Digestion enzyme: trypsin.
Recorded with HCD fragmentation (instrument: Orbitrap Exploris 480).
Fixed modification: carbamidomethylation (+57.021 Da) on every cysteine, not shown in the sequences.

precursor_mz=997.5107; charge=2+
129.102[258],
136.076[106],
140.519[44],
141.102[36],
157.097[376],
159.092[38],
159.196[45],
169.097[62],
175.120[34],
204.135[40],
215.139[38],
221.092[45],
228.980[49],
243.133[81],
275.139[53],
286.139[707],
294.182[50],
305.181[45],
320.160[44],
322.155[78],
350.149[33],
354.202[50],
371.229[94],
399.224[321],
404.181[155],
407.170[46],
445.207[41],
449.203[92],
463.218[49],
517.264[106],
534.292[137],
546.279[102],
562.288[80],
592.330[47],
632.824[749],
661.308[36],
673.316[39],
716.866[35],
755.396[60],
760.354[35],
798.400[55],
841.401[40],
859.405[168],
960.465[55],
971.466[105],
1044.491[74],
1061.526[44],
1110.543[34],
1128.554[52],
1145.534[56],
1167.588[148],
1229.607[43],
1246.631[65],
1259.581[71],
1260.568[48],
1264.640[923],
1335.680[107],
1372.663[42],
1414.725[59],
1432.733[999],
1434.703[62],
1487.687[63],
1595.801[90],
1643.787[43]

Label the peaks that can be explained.
y2 204.135
y3 305.181
y6 592.330
y7 755.396
y9 971.466
y11 1167.588
y12 1264.640
y12++ 632.824
y13 1335.680
y14 1432.733
y14++ 716.866
y15 1595.801
y15++ 798.400
b2 157.097
b3 286.139
b4 399.224
b5 562.288
y12-H2O 1246.631
y14-H2O 1414.725
a2 129.102
a4 371.229
a5 534.292
int. PA-CO 141.102
int. PA 169.097
int. LT 215.139
int. EL 243.133
int. PPV 294.182
int. PPVSEY 673.316
Imm-Y 136.076

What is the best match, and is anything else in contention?
1. GVELYPAPPVSEYSSLTGK, probability 99%
Probable co-eluting peptide: WYGVDLNTGQPTDNWAR (2+, m/z 996.96): y1 175.120, b2 350.149, b3 407.170, y4 546.279, y5 661.308, y7 859.405, y9 1044.491, y10 1145.534, y11 1259.581, y12 1372.663, y13 1487.687